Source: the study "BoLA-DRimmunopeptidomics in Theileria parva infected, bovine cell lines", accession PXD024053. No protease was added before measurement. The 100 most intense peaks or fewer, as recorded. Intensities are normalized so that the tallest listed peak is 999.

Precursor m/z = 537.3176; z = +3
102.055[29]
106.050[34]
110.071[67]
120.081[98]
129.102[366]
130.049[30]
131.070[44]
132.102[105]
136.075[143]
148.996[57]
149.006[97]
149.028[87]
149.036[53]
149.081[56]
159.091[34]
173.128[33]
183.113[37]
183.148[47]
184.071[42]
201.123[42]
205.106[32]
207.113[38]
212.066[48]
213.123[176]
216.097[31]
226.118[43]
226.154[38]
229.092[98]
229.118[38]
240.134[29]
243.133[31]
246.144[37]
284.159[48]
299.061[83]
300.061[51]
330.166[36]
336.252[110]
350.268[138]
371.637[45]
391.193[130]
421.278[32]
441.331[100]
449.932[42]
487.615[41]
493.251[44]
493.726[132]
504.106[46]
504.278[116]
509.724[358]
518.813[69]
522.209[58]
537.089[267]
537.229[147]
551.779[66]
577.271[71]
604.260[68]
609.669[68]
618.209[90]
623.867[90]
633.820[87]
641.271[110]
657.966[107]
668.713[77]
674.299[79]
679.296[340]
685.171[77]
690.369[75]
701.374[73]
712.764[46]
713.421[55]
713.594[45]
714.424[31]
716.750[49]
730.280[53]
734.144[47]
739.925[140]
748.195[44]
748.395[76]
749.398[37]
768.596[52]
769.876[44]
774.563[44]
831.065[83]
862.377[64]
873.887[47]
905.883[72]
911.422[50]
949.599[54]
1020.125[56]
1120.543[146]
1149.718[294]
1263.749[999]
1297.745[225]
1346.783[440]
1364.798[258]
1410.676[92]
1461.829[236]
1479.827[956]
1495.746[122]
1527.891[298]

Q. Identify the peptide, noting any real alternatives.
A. NNPKLRIISLNTNL
Match confidence: 0.99

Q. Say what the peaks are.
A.
mz,ion
132.102,y1
246.144,y2
229.092,b2
949.599,b8
518.813,b9++
1149.718,b10
1263.749,b11
1364.798,b12
739.925,b13++
229.118,y2-NH3
330.166,y3-NH3
212.066,b2-NH3
623.867,b11-NH3++
1346.783,b12-H2O
1461.829,b13-NH3

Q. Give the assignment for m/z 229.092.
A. m/z 229.092 = b2; the first 2 residues (NN), charge 1+.

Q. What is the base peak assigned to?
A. The ion b11 gives the peak at m/z 1263.749; it corresponds to the first 11 residues (NNPKLRIISLN), charge 1+.

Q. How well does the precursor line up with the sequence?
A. -0.1 ppm, based on a calculated m/z of 537.3177.

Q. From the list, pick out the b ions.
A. b2, b8, b9, b10, b11, b12 and b13.